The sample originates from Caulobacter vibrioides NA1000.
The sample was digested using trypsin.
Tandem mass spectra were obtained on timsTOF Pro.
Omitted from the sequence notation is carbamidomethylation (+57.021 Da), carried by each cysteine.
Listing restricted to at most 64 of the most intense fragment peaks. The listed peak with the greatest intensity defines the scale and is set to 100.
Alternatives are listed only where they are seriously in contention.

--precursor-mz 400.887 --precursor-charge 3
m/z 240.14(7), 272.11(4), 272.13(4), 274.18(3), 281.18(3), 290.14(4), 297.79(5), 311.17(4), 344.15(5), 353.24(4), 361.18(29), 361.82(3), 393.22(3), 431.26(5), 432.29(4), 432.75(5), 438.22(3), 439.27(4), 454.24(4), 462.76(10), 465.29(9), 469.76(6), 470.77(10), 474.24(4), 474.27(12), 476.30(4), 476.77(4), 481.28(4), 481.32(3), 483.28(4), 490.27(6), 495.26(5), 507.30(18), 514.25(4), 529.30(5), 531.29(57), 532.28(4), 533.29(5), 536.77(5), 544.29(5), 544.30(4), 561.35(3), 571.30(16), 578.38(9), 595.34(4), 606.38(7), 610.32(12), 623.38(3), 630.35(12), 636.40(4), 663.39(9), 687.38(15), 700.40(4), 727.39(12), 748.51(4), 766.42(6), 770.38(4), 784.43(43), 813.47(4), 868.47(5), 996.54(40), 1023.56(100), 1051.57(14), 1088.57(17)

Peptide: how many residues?
It has 11 residues.

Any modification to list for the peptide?
Yes, specifically oxidation on M2.

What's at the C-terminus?
R = arginine.

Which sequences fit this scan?
IM[Oxidation]RPGVGLADR, probability 99%

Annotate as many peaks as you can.
361.18 -> y3 | 474.27 -> y4 | 531.29 -> y5 | 630.35 -> y6 | 687.38 -> y7 | 784.43 -> y8 | 470.77 -> y9++ | 544.29 -> y10++ | 571.30 -> b5 | 727.39 -> b7 | 344.15 -> y3-NH3 | 514.25 -> y5-NH3 | 766.42 -> y8-H2O | 1023.56 -> y10-CH4SO | 507.30 -> b5-CH4SO | 663.39 -> b7-CH4SO | 311.17 -> internal PGVG

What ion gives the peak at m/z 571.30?
m/z 571.30 is identified as b5, representing the first 5 residues (IMRPG), charge 1+.